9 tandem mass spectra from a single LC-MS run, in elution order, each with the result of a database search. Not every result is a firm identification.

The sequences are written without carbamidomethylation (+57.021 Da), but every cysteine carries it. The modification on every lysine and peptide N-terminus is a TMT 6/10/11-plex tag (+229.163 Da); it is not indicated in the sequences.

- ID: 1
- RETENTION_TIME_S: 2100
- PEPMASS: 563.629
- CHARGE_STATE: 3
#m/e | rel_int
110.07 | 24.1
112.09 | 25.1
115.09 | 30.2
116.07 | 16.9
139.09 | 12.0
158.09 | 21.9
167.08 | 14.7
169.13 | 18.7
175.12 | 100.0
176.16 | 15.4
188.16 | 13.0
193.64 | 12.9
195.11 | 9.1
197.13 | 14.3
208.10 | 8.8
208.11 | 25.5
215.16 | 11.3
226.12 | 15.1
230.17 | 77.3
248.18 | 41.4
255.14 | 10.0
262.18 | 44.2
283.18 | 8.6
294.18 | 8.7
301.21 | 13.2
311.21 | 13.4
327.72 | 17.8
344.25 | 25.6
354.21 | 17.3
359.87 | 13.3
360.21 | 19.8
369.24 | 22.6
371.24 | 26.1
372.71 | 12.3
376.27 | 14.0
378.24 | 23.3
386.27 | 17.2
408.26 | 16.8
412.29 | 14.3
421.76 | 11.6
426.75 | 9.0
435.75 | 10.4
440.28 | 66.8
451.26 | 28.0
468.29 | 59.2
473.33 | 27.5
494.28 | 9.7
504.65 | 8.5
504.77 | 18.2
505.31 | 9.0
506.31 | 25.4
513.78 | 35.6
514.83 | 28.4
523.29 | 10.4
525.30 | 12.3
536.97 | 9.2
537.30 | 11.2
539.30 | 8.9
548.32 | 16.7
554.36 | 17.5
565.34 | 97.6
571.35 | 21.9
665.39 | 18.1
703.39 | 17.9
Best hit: RAPQTSSS[+79.9663]PPPVR
ID confidence: 70%
Not ruled out: RAPQTS[+79.9663]SSPPPVR (10%); RAPQTSS[+79.9663]SPPPVR (10%)
Localization is not certain.
Assigned peaks for the first candidate: 112.09 [immonium R-17] | 158.09 [y1-17] | 175.12 [y1] | 193.64 [b1^2] | 230.17 [whole tag] | 283.18 [y5^2] | 294.18 [internal PPV] | 354.21 [y3-17] | 371.24 [y3] | 386.27 [b1] | 426.75 [b6-18^2] | 435.75 [b6^2] | 440.28 [b2-17] | 451.26 [y4-17] | 468.29 [y4] | 513.78 [b8-98^2] | 548.32 [y5-17] | 554.36 [b3] | 565.34 [y5] | 665.39 [b4-17]

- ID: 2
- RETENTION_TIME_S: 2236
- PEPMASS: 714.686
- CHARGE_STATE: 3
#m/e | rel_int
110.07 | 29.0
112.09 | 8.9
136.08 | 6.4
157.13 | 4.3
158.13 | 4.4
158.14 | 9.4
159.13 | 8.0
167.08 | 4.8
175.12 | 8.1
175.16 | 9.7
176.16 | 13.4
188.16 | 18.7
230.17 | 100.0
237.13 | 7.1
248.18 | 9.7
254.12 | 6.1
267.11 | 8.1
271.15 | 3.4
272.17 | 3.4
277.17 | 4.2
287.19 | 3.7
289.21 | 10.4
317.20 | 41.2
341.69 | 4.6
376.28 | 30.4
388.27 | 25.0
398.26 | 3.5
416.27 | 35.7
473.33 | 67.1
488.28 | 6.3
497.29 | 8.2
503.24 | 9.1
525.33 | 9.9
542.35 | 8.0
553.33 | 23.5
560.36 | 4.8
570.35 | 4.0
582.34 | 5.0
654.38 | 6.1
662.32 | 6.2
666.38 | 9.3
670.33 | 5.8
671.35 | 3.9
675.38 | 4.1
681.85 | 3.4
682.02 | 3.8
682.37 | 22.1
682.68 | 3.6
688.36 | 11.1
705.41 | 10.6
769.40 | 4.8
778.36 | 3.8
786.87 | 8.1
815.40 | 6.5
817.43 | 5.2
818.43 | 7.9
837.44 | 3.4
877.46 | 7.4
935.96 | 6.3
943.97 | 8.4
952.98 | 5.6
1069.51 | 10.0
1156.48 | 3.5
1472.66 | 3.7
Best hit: SVHESGQNNRYS[+79.9663]PK with an M+1 precursor
ID confidence: 55%
Not ruled out: SVHESGQN[+0.9840]NRY[+79.9663]SPK (20%); SVHESGQ[+0.9840]NNRY[+79.9663]SPK (5%); SVHESGQNN[+0.9840]RY[+79.9663]SPK (5%)
Assigned peaks for the first candidate: 110.07 [immonium H] | 112.09 [immonium R-17] | 136.08 [immonium Y] | 230.17 [whole tag] | 237.13 [internal VH] | 267.11 [internal HE] | 271.15 [internal NR] | 277.17 [b3^2] | 289.21 [a1] | 317.20 [b1] | 341.69 [b4^2] | 376.28 [y1] | 388.27 [a2] | 398.26 [b2-18] | 416.27 [b2] | 473.33 [y2] | 488.28 [y6-98^2] | 525.33 [a3] | 542.35 [y3-98] | 553.33 [b3] | 654.38 [a4] | 682.37 [b4] | 705.41 [y4-98] | 769.40 [b5]

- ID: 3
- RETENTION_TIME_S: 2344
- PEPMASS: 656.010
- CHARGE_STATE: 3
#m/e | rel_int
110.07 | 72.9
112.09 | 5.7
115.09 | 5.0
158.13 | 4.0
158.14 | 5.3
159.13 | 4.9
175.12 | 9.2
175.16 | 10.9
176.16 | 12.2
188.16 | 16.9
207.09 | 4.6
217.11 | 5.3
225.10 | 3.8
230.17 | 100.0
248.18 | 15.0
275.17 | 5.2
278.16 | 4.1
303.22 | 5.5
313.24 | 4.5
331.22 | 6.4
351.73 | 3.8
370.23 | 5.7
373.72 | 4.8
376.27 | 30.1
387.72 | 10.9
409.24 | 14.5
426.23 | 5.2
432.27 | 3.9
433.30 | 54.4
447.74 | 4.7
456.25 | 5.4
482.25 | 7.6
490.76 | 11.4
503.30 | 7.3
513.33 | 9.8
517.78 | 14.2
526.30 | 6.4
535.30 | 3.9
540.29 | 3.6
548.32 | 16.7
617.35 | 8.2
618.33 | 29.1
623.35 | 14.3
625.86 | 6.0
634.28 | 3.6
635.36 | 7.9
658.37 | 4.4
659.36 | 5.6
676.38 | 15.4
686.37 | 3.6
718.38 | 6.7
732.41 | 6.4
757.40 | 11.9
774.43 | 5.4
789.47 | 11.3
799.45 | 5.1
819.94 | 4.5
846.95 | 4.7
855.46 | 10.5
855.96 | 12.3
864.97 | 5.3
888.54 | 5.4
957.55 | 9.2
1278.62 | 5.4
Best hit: TTADRHS[+79.9663]VIQN[+0.9840]GK
ID confidence: 90%
Not ruled out: none found
Assigned peaks: 110.07 [immonium H] | 112.09 [immonium R-17] | 230.17 [whole tag] | 303.22 [a1] | 331.22 [b1] | 376.27 [y1] | 387.72 [b5^2] | 432.27 [b2] | 433.30 [y2] | 447.74 [b6-17^2] | 456.25 [b6^2] | 490.76 [b7-98^2] | 503.30 [b3] | 540.29 [b8-98^2] | 548.32 [y3] | 618.33 [b4] | 623.35 [precursor-98^3] | 625.86 [y9-98^2] | 658.37 [y4-18] | 659.36 [y4-17] | 676.38 [y4] | 718.38 [b11-98^2] | 757.40 [b5-17] | 774.43 [b5] | 789.47 [y5] | 888.54 [y6] | 957.55 [y7-98]

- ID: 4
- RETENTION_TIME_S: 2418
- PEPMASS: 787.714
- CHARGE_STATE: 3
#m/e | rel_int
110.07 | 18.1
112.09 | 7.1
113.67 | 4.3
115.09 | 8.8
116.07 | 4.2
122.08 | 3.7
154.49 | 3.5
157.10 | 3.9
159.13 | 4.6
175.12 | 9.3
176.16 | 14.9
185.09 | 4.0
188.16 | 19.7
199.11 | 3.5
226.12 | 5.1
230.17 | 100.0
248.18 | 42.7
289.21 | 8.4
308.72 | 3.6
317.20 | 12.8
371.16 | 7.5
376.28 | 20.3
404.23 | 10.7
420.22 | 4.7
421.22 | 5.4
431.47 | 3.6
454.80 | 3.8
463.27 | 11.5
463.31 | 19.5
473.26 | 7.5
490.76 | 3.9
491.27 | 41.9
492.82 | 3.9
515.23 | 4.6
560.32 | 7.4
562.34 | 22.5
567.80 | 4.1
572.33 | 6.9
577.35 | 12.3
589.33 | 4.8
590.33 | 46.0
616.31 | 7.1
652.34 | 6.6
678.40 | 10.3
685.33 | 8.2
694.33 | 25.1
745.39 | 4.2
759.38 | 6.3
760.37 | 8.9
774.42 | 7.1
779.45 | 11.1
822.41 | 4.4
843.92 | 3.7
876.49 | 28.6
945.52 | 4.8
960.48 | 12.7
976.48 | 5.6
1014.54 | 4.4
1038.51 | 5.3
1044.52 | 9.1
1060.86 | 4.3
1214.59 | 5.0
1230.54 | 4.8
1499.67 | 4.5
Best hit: SSSVPSADRDS[+79.9663]SPTTNSK
ID confidence: 60%
Not ruled out: SSSVPSADRDSS[+79.9663]PTTNSK (40%)
Localization is not certain.
Assigned peaks for the first candidate: 112.09 [immonium R-17] | 157.10 [internal PS-28] | 185.09 [internal PS] | 199.11 [internal PT] | 230.17 [whole tag] | 289.21 [a1] | 317.20 [b1] | 371.16 [internal PSAD] | 376.28 [y1] | 404.23 [b2] | 463.27 [a3] | 463.31 [y2] | 473.26 [b3-18] | 491.27 [b3] | 560.32 [y3-17] | 562.34 [a4] | 572.33 [b4-18] | 577.35 [y3] | 590.33 [b4] | 616.31 [b10^2] | 652.34 [y10-98^2] | 678.40 [y4] | 694.33 [b12-98^2] | 774.42 [b6] | 779.45 [y5] | 876.49 [y6] | 945.52 [y7-18] | 960.48 [b8] | 1214.59 [b10-17]

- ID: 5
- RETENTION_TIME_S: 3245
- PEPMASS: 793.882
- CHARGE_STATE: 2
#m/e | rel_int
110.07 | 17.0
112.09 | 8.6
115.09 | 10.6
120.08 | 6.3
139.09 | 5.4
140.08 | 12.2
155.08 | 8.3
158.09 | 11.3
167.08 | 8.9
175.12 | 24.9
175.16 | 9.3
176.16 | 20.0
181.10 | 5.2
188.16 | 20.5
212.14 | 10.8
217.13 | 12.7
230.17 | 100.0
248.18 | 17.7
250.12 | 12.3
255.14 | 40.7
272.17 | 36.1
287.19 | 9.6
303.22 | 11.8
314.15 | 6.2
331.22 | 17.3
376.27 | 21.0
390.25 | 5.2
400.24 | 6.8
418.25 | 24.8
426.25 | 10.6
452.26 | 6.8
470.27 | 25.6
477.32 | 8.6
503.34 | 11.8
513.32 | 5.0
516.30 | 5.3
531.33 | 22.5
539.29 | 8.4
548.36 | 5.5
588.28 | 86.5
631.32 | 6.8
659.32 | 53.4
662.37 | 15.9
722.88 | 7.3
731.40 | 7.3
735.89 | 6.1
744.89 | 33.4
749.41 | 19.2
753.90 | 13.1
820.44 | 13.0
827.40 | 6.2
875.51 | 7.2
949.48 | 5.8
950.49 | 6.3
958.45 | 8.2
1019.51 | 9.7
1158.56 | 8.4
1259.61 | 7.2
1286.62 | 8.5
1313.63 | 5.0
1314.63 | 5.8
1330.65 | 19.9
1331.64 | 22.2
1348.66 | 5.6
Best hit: TSLMSAES[+79.9663]PTPR with an M+1 precursor
ID confidence: 90%
Not ruled out: TSLMSAESPT[+79.9663]PR with an M+1 precursor (10%)
Localization is not certain.
Assigned peaks for the first candidate: 112.09 [immonium R-17] | 158.09 [y1-17] | 175.12 [y1] | 230.17 [whole tag] | 255.14 [y2-17] | 272.17 [y2] | 303.22 [a1] | 331.22 [b1] | 390.25 [a2] | 400.24 [b2-18] | 418.25 [b2] | 452.26 [y4-18] | 470.27 [y4] | 503.34 [a3] | 513.32 [b3-18] | 531.33 [b3] | 539.29 [y5-98] | 662.37 [b4] | 731.40 [b5-18] | 749.41 [b5] | 820.44 [b6] | 949.48 [b7] | 950.49 [b7 iso1]

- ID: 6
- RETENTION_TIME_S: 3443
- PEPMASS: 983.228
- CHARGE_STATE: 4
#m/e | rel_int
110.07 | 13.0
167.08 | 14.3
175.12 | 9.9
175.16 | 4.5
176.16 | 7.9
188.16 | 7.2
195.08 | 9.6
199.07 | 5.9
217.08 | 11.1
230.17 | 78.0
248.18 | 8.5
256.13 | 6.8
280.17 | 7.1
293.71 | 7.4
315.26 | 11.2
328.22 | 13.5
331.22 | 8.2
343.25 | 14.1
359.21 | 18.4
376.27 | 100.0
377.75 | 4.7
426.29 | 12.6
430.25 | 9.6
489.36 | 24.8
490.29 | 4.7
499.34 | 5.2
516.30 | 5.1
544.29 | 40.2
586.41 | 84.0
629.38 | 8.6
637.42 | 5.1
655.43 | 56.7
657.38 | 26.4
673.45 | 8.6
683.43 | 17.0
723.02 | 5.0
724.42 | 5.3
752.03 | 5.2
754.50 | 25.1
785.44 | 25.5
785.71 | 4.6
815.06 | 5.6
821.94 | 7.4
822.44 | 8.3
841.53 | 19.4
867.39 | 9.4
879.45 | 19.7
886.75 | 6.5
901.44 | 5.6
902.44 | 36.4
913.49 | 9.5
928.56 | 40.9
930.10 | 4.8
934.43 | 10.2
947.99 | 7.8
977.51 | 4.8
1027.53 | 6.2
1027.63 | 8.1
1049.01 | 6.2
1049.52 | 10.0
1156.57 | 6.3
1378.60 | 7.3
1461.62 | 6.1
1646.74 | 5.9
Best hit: EANLQQNEEKNHSDSSTSESEVSSVS[+79.9663]PLK with an M+2 precursor
ID confidence: 99%
Not ruled out: none found
Assigned peaks: 110.07 [immonium H] | 199.07 [internal SE-18] | 217.08 [internal SE] | 230.17 [whole tag] | 293.71 [y3^2] | 328.22 [y4-98^2] | 331.22 [a1] | 359.21 [b1] | 376.27 [y1] | 377.75 [y5-98^2] | 430.25 [b2] | 489.36 [y2] | 516.30 [a3] | 544.29 [b3] | 586.41 [y3] | 629.38 [a4] | 655.43 [y4-98] | 657.38 [b4] | 754.50 [y5-98] | 785.44 [b5] | 821.94 [b10^2] | 822.44 [b10^2 iso1] | 841.53 [y6-98] | 913.49 [b6] | 928.56 [y7-98] | 1027.53 [b7] | 1027.63 [y8-98]

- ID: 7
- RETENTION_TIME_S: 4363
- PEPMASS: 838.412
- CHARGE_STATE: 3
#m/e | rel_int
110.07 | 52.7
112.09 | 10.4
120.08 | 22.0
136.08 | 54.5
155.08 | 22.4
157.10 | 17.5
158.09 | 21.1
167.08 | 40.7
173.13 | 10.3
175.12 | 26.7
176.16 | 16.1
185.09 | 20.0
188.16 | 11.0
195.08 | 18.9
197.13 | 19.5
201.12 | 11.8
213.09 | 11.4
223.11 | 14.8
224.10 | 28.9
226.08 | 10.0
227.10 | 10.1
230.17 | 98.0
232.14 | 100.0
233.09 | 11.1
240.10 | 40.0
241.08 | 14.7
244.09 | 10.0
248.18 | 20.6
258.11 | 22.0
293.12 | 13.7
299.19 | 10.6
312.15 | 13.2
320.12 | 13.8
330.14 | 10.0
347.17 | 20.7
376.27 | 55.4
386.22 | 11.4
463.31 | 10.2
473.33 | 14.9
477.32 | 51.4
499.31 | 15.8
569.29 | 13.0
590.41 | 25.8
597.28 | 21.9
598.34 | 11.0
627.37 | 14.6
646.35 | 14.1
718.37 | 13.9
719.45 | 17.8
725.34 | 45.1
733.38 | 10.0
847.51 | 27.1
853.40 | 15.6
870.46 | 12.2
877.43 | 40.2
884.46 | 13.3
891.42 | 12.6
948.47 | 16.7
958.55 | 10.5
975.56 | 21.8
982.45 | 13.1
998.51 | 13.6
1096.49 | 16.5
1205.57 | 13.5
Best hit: S[+79.9663]SLQQENLVEQAGSSSLVN[+0.9840]GR
ID confidence: 90%
Not ruled out: none found
Assigned peaks: 112.09 [immonium R-17] | 158.09 [y1-17] | 175.12 [y1] | 230.17 [whole tag] | 232.14 [y2] | 330.14 [y3-17] | 347.17 [y3] | 386.22 [b2-98] | 499.31 [b3-98] | 569.29 [a3] | 597.28 [b3] | 627.37 [b4-98] | 646.35 [y6] | 725.34 [b4] | 733.38 [y7] | 853.40 [b5] | 877.43 [y9] | 884.46 [b6-98] | 948.47 [y10] | 982.45 [b6] | 998.51 [b7-98] | 1096.49 [b7] | 1205.57 [y12]

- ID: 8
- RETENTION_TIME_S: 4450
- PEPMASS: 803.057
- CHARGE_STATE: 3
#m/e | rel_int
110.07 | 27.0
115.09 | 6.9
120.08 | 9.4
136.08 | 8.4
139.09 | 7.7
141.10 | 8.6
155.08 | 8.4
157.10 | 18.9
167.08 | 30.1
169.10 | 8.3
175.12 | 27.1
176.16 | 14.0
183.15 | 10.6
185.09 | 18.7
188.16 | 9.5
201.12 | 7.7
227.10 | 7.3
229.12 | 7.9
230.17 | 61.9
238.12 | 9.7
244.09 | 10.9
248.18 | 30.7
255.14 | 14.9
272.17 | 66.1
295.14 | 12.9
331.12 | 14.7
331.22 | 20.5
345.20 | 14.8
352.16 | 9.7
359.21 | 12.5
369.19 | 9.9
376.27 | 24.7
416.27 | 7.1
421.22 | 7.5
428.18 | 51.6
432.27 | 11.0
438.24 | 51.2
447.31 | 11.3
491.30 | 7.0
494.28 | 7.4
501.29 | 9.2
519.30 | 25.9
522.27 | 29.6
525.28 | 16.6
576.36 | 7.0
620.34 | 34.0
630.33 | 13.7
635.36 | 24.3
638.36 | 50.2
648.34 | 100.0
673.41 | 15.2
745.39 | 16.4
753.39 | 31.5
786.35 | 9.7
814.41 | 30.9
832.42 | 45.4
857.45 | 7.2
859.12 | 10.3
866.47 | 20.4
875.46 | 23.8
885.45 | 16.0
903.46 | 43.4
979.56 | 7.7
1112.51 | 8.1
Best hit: TTSEPSAPSQDLLDLSPS[+79.9663]PR
ID confidence: 95%
Not ruled out: none found
Assigned peaks: 141.10 [internal AP-28] | 157.10 [internal PS-28] | 167.08 [internal PS-18] | 169.10 [internal AP] | 175.12 [y1] | 185.09 [internal PS] | 201.12 [internal LS] | 227.10 [internal EP] | 229.12 [internal DL] | 230.17 [whole tag] | 244.09 [internal QD] | 255.14 [y2-17] | 272.17 [y2] | 331.12 [internal SQD] | 331.22 [b1] | 428.18 [internal PSQD] | 432.27 [b2] | 438.24 [y4-98] | 491.30 [a3] | 501.29 [b3-18] | 519.30 [b3] | 525.28 [y5-98] | 620.34 [a4] | 630.33 [b4-18] | 638.36 [y6-98] | 648.34 [b4] | 745.39 [b5] | 753.39 [y7-98] | 814.41 [b6-18] | 832.42 [b6] | 866.47 [y8-98] | 875.46 [a7] | 885.45 [b7-18] | 903.46 [b7] | 979.56 [y9-98]

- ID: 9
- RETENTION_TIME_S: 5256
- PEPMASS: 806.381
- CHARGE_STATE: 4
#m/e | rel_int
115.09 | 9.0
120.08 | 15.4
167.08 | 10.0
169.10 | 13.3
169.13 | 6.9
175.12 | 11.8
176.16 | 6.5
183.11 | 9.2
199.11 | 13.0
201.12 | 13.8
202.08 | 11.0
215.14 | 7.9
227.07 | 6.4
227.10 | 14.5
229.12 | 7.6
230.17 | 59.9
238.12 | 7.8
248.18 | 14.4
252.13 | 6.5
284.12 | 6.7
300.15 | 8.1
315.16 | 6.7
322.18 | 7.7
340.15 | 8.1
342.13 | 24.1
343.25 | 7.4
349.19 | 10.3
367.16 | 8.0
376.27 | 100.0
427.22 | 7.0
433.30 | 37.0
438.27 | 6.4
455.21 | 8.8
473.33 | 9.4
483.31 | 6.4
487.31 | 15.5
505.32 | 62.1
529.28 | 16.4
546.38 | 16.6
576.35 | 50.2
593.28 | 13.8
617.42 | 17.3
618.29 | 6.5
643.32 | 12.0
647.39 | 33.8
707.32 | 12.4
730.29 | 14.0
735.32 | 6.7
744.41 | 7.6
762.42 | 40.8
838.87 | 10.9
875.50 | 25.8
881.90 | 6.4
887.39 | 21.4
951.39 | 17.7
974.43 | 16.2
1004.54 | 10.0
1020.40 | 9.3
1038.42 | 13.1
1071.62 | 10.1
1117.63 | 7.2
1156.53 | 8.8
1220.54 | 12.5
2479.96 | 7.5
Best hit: M[+15.9949]T[+79.9663]N[+0.9840]NEDSLSPTSSTLSNLELDAAEK
ID confidence: 45%
Not ruled out: M[+15.9949]T[+79.9663]NN[+0.9840]EDSLSPTSSTLSNLELDAAEK (35%)
Assigned peaks for the first candidate: 230.17 [whole tag] | 300.15 [internal LDA] | 315.16 [internal LSN] | 376.27 [y1] | 487.31 [y2-18] | 505.32 [y2] | 576.35 [y3] | 647.39 [y4] | 744.41 [y5-18] | 762.42 [y5] | 875.50 [y6] | 1004.54 [y7] | 1020.40 [b7-98] | 1117.63 [y8]

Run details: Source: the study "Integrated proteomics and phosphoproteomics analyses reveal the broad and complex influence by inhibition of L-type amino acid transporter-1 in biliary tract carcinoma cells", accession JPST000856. Species sampled: Homo sapiens. Conditions of this sample: strain: KKU-100; material: biliary tract cancer cells; extract: IMAC phosphopeptide enrichment. Digest: trypsin. Data acquired on Q Exactive.